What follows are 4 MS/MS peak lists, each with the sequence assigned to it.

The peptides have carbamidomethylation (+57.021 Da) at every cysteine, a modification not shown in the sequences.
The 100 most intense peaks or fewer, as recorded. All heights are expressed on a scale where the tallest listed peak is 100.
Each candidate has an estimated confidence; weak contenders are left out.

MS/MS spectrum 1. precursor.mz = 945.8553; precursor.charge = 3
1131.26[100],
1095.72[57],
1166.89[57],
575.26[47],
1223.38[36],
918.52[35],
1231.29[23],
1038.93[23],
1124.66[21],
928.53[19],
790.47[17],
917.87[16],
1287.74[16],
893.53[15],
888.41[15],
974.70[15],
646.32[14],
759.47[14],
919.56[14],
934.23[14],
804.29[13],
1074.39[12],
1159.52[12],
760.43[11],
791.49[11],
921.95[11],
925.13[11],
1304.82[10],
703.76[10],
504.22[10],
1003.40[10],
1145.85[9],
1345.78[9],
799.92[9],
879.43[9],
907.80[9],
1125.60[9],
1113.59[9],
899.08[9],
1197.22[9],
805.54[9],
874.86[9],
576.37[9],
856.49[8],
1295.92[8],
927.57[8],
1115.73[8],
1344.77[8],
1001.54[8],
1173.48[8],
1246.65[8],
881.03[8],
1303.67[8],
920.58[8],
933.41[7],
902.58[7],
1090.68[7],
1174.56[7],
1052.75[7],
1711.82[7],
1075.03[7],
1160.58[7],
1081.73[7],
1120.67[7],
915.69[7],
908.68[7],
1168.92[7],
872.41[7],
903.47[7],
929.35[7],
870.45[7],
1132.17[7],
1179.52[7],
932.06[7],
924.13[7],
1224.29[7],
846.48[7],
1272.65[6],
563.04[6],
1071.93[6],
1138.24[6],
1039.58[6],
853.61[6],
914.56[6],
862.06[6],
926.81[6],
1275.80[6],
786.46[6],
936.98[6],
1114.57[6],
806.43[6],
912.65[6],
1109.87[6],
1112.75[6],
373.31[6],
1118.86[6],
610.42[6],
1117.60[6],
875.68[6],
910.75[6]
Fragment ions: y4 504.22, y5 +A 575.26, y6 +A 646.32, y7 +I 759.47, y8 +E 888.41, y9 +L 1001.54, y15^2 846.48, y20^2 1115.73, b9 790.47, b10 +Q 918.52, b14^2 703.76, b16^2 +IS 804.29, b18^2 +DL 917.87, b19^2 +L 974.70, b20^2 +E 1038.93, b21^2 +I 1095.72, b22^2 +A 1131.26, b23^2 +A 1166.89, b24^2 +I 1223.38, b25^2 +E 1287.74, y8-18 870.45, y5 13C 576.37, b9 13C 791.49, b10 13C 919.56
Best candidate: IPPGGIAALQPEYVISDLLEIAAIEDK [0.90]
Calculated mass: 2834.5317 Da | Precursor neutral mass: 2834.544 Da | Order not shown by the fragments: I1-A7, A8-L9, P11-E12, Y13-V14, I15-S16, D17-L18, D26-K27

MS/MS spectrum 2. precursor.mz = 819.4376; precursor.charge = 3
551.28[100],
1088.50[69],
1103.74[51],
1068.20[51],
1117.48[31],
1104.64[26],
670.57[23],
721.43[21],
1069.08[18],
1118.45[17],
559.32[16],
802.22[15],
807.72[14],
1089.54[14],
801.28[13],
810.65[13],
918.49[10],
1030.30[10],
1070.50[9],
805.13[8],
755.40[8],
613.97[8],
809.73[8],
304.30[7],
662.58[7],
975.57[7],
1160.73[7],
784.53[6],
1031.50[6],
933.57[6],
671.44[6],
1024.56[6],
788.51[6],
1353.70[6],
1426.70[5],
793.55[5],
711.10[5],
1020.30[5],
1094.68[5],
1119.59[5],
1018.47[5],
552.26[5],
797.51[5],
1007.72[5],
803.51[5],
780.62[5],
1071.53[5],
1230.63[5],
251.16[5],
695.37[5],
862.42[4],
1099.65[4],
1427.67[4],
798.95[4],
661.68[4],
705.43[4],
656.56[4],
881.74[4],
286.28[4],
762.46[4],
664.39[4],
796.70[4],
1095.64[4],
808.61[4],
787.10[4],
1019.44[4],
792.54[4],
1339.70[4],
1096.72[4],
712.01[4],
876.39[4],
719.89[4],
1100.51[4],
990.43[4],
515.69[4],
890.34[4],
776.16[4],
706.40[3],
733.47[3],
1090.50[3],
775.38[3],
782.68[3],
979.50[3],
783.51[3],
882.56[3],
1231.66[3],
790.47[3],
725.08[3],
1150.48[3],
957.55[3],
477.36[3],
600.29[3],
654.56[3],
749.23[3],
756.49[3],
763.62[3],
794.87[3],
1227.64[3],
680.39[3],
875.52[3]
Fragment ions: y11 1117.48, y11^2 559.32, y12 +I 1230.63, y14 +PV 1426.70, y20^2 1068.20, y21^2 +A 1103.74, b6 695.37, b7 +P 792.54, b9 +TH 1030.30, b12 +PVI 1339.70, b12^2 670.57, b8-18 875.52, y11 13C 1118.45, y12 13C 1231.66, y14 13C 1427.67
Best candidate: HLAPYLPTHPVIPPYGTTGPEAK [0.99]
Calculated mass: 2455.2900 Da | Precursor neutral mass: 2455.291 Da | Order not shown by the fragments: H1-L2, P4-L6, T8-H9, P10-V11, P13-K23

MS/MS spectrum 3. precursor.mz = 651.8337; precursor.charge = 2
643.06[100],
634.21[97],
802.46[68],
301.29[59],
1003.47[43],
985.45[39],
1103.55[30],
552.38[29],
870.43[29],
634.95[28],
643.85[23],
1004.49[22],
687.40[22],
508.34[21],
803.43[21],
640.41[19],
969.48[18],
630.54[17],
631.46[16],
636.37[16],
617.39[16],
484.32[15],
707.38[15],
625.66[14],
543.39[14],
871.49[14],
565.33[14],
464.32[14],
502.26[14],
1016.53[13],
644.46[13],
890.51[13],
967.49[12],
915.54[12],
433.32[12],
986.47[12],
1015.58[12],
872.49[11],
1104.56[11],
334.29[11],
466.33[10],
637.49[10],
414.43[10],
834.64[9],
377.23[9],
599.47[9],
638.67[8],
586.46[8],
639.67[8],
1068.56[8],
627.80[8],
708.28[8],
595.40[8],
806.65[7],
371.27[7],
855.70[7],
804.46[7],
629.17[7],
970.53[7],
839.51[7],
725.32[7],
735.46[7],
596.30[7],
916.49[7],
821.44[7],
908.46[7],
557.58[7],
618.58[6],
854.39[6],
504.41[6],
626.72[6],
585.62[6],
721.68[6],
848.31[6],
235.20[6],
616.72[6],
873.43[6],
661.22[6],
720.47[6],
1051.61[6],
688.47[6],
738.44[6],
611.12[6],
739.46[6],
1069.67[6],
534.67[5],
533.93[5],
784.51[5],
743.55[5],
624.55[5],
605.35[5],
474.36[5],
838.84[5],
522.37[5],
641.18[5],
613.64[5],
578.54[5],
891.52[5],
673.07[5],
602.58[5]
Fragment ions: y3 +TEK 377.23, y4 +S 464.32, y5 +T 565.33, y6 +A 636.37, y7 +A 707.38, y8 +Y 870.43, y9 +V 969.48, y10 +V 1068.56, b2 +SF 235.20, b3 +V 334.29, b4 +V 433.32, b7 +YAA 738.44, b8 +T 839.51, y10-17 1051.61, b7-18 720.47, b8-18 821.44, b9-18 908.46, prec-18^2 643.06, y7 13C 708.28, y8 13C 871.49, y9 13C 970.53, y10 13C 1069.67
Best candidate: SFVVYAATSTEK [0.99]
Calculated mass: 1301.6503 Da | Precursor neutral mass: 1301.653 Da | Order not shown by the fragments: S1-F2, T10-K12

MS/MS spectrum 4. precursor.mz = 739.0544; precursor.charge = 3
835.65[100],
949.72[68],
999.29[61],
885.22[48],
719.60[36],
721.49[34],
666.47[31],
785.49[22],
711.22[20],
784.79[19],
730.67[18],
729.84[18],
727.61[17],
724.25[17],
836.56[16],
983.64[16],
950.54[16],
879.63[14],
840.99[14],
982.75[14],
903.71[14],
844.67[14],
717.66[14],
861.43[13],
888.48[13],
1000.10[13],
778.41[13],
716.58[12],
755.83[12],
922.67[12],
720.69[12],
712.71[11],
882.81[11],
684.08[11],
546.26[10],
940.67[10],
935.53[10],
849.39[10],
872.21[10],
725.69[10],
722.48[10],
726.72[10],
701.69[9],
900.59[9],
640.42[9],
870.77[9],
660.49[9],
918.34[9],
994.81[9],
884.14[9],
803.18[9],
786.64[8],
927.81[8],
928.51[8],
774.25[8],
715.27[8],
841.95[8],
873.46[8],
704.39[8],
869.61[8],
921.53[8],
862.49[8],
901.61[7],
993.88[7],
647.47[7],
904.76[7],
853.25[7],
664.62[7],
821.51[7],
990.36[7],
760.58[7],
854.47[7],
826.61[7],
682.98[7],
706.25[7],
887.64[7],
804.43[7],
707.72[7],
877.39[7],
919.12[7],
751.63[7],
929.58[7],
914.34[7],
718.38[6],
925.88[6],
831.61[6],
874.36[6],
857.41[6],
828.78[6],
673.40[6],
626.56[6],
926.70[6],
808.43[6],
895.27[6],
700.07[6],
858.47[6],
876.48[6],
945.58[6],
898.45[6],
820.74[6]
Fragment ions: y5 666.47, y12^2 684.08, y13^2 +A 719.60, y15^2 +TM 835.65, y16^2 +V 885.22, y17^2 +E 949.72, y18^2 +V 999.29, b5 546.26, b6 +T 647.47, b7 +M 778.41, b8 +A 849.39
Best candidate: AFVEVTMANTVSEGLQHLLR [0.99]
Calculated mass: 2214.1467 Da | Precursor neutral mass: 2214.141 Da | Order not shown by the fragments: A1-F2, N9-L15, Q16-R20

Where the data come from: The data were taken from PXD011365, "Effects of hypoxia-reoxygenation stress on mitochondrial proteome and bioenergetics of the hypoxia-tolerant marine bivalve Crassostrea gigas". Origin (species): Magallana gigas. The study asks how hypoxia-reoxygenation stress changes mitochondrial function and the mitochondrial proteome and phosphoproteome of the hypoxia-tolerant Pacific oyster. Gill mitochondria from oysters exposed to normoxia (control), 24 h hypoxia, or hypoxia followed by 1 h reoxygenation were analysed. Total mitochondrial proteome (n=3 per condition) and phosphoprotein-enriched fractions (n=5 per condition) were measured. Proteolytic enzyme: trypsin. Fragment tolerance: 0.5 m/z.